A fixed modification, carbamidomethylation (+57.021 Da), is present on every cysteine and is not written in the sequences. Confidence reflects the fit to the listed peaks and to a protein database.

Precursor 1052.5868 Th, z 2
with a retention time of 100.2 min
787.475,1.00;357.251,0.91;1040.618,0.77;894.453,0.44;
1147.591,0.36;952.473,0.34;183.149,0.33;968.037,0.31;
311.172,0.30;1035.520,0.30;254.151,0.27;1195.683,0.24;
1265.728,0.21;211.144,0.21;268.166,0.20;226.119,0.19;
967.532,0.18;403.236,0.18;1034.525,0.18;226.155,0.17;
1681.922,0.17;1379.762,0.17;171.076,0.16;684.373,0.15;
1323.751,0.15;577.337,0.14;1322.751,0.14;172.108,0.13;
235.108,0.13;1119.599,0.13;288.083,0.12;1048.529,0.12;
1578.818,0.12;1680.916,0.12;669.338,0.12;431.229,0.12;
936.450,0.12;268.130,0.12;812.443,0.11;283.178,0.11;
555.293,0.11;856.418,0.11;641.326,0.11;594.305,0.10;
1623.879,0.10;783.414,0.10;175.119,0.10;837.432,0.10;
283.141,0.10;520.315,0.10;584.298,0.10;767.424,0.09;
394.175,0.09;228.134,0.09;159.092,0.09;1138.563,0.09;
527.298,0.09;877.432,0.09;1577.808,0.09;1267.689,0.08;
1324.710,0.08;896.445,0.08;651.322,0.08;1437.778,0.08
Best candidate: GIPGVGPFGGPQPGVPLGYPIK - 0.99
Modified residues: none; Error: +3.5 ppm; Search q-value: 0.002; Organism: Homo sapiens; Measured neutral mass: 2103.159 Da; Specificity: one end was not made by the enzyme
Fragment ions: y7 at 787.475, y3 at 357.251, y10 at 1040.618, y20(2+) 13C at 968.037, internal PGVG at 311.172, internal PGV at 254.151, y12 at 1265.728, b3 at 268.166, y20(2+) at 967.532, y17 13C at 1681.922, y14 at 1379.762, y13 13C at 1323.751, y5 at 577.337, y13 at 1322.751, y17 at 1680.916, internal PLGY at 431.229, y16(2+) at 812.443, internal PGVGPF at 555.293, internal GPQ at 283.141, y4 at 520.315

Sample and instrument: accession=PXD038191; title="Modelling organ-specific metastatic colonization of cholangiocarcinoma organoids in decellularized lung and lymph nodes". Sample source (organism): Homo sapiens. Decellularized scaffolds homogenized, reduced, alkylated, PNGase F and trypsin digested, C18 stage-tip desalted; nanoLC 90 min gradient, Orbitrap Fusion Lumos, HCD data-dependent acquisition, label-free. Sample conditions: material: decellularized lung tissue. Digest: trypsin. Precursors were fragmented using HCD; instrument: Orbitrap Fusion Lumos.